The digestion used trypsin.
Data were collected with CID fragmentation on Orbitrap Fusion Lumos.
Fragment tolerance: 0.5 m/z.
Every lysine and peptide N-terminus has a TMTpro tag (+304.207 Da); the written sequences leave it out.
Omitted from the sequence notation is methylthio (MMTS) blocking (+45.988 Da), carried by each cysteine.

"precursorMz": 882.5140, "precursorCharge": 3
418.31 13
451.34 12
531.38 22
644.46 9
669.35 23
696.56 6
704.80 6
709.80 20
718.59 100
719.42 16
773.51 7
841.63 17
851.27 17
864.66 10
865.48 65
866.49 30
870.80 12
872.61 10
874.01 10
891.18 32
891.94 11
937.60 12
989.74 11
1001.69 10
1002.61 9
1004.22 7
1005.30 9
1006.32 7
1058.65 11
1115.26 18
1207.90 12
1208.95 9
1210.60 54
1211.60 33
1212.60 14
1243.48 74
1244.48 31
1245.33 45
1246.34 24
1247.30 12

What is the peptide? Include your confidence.
LIIEETKPCVPVSMK
How sure: near certain, 99%
Other possibilities: none

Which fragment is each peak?
718.59 → b7^2
865.48 → y5
1210.60 → y8
1211.60 → y8 M+1
891.18 → b10^2
866.49 → y5 M+1
669.35 → y3
531.38 → b2
841.63 → b9^2
418.31 → b1
451.34 → y1
1001.69 → y12^2
872.61 → y10^2
644.46 → b3
773.51 → b4